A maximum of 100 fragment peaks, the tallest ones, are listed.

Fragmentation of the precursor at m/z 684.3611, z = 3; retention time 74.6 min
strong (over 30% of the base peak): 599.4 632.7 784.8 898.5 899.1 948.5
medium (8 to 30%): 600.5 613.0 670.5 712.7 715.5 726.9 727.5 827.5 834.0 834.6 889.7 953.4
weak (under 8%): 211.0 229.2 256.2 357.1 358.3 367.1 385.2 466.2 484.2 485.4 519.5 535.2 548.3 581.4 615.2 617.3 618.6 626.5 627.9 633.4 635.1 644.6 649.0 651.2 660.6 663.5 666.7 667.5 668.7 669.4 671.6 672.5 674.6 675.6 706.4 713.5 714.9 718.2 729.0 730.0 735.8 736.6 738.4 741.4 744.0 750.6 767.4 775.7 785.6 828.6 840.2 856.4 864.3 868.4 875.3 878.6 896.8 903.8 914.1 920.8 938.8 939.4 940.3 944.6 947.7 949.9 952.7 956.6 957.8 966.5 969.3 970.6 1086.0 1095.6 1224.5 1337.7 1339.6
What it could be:
  GVVEVPHFTEEDIPELLK	near certain, 99%
Chemical formula: C94H147N21O30
Calculated mass: 2050.0623 Da
Precursor mass error: -0.4 ppm
Backbone bonds with an ion: 12 of 17
Neutral mass: 2050.061 Da
Order not shown by the fragments: G1-V2, H7-E10, P14-E15
Fragment matches: 385.2 b4 | 466.2 b5-H2O | 599.4 y5 | 600.5 y5 isotope | 613.0 b11^2 | 632.7 y16^3 | 670.5 b12^2 | 712.7 y6 | 726.9 b13^2 or y12-H2O^2 | 735.8 y12^2 | 784.8 y13^2 | 827.5 y7 | 828.6 y7 isotope | 834.0 y14^2 | 840.2 b15^2 | 889.7 y15-H2O^2 | 896.8 b16^2 | 898.5 y15^2 | 948.5 y16^2 | 953.4 b17^2 | 956.6 y8 | 957.8 y8 isotope | 1095.6 b10 | 1224.5 b11 | 1339.6 b12

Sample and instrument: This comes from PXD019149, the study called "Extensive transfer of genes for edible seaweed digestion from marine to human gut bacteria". Species of origin: Bacteroides thetaiotaomicron. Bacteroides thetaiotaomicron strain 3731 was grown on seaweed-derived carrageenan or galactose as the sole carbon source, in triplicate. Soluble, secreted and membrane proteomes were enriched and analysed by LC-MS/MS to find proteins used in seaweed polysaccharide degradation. Experimental condition: strain: 3731. Cleaved with trypsin. Precursors were fragmented using CID; instrument: LTQ Orbitrap Classic. Fragments were measured at unit resolution, so match them within 0.5 m/z.